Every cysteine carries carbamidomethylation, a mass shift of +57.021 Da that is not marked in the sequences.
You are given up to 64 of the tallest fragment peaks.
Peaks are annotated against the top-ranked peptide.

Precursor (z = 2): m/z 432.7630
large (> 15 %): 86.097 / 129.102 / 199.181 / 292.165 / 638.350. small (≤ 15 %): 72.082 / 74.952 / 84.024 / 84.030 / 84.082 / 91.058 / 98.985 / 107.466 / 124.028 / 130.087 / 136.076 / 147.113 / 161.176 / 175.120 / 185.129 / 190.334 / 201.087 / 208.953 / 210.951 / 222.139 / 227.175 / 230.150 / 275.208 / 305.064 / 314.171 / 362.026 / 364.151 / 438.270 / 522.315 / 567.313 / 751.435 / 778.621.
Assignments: y1 +K = 147.113, y2 +K = 275.208, y3 +Y = 438.270, y4 +E = 567.313, y5 +A = 638.350, y6 +L = 751.435, b2 +LL = 227.175, y1-H2O = 129.102, y1-NH3 = 130.087, a2 = 199.181, int. LA = 185.129, int. AE = 201.087, int. YK = 292.165, int. LAE = 314.171, int. AEY = 364.151, imm. K-NH3 = 84.082, imm. L/I = 86.097, imm. Y = 136.076
Proposed peptide: LLAEYKK [near certain]
Mods: none
Elemental formula: C41H69N9O11
Calculated mass: 863.5117 Da
Precursor mass error: -0.2 ppm
Matched intensity: 90%
Neutral mass: 863.511 Da
Order not shown by the fragments: none

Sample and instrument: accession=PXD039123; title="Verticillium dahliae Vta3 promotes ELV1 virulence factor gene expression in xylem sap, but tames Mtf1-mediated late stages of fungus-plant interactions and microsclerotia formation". This one is from Verticillium dahliae JR2. Sample details: strain: JR2; material: mycelium; medium: potato dextrose medium; time: 5 days growth; extract: GFP-Trap pull-down eluate. Digested with trypsin. The peptides were measured on Q Exactive HF. Charge deconvolution was applied to those fragments whose charge was readable.